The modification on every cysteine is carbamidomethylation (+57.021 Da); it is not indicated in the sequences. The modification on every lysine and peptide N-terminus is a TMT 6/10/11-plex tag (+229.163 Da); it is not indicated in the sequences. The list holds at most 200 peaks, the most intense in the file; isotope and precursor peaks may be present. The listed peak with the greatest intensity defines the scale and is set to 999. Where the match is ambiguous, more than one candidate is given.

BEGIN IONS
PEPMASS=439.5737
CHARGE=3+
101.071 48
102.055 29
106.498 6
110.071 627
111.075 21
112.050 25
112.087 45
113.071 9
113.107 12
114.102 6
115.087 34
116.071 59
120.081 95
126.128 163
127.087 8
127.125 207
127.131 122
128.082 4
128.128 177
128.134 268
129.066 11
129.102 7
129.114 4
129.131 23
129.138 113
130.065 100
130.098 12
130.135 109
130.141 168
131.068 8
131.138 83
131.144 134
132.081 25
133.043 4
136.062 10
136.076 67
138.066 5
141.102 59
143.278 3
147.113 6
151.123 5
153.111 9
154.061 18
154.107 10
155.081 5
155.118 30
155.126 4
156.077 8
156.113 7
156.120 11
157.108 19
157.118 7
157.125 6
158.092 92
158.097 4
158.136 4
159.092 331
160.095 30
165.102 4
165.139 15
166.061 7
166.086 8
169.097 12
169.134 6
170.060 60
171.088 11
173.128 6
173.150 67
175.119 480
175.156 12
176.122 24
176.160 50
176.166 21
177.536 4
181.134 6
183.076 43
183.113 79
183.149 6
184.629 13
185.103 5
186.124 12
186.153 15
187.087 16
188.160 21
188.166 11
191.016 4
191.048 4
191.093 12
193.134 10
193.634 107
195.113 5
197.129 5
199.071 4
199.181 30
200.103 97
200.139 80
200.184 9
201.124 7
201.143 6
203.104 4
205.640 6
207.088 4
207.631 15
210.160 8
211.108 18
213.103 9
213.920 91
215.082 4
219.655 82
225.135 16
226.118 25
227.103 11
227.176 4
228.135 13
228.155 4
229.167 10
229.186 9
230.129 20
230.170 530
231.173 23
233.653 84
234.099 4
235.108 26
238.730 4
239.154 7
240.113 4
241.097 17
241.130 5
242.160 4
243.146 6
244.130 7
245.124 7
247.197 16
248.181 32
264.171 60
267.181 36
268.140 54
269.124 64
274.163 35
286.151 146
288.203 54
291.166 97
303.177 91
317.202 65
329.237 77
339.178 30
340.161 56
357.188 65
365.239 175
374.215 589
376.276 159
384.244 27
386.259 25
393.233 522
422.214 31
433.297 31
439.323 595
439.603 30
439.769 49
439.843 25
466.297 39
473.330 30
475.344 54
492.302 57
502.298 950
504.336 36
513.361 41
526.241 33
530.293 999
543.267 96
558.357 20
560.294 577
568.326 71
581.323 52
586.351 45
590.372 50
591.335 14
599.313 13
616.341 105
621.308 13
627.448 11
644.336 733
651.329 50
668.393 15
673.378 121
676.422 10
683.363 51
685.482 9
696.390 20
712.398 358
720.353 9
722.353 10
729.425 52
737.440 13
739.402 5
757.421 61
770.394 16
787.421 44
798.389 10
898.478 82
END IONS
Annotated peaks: 175.12 = y1 +R | 303.18 = y2 +Q | 374.22 = y3 +A | 560.29 = y4 +W | 673.38 = y5 +L | 787.42 = y6 +N | 393.23 = b1 +Y | 530.29 = b2 +H | 644.34 = b3 +N | 757.42 = b4 +L | 157.11 = y1-H2O | 158.09 = y1-NH3 | 286.15 = y2-NH3 | 357.19 = y3-NH3 | 543.27 = y4-NH3 | 770.39 = y6-NH3 | 739.40 = b4-H2O | 365.24 = a1 | 502.30 = a2 | 616.34 = a3 | 729.43 = a4 | 200.10 = internal AQ | 200.14 = internal NL-CO | 228.14 = internal NL | 101.07 = imm. Q | 110.07 = imm. H | 112.09 = imm. R-NH3 | 129.11 = imm. R | 136.08 = imm. Y | 159.09 = imm. W | 230.17 = cleaved tag | 126.13 = reporter ion | 127.13 = reporter ion | 127.13 = reporter ion | 128.13 = reporter ion | 128.13 = reporter ion | 129.13 = reporter ion | 129.14 = reporter ion | 130.14 = reporter ion | 130.14 = reporter ion | 131.14 = reporter ion | 131.14 = reporter ion | 111.08 = imm. H isotope | 160.10 = imm. W isotope | 176.12 = y1 isotope | 201.14 = internal NL-CO isotope | 231.17 = cleaved tag isotope
Interpretation: YHNLWAQR
Posterior probability: 99%
Mods: only the fixed ones | Chemical formula: C58[13C]4H90N17[15N]O14 | Calculated mass: 1315.6988 Da | Mass error: +0.3 ppm | Intensity explained: 67% | Bonds covered: 7 of 7 | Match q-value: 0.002

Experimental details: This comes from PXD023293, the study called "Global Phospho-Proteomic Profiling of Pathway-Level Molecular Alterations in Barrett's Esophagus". Origin (species): Homo sapiens. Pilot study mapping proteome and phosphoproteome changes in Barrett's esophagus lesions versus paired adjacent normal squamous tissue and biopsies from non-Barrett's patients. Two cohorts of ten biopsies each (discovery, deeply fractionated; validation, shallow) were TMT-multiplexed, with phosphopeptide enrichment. Conditions of this sample: material: esophageal biopsy; multiplexed: Barrett's esophagus, paired adjacent normal and non-Barrett's control biopsies. Digest: trypsin. MS instrument: Q Exactive HF-X. Multiply charged fragments may be listed at their singly charged m/z, since the data were charge-deconvoluted.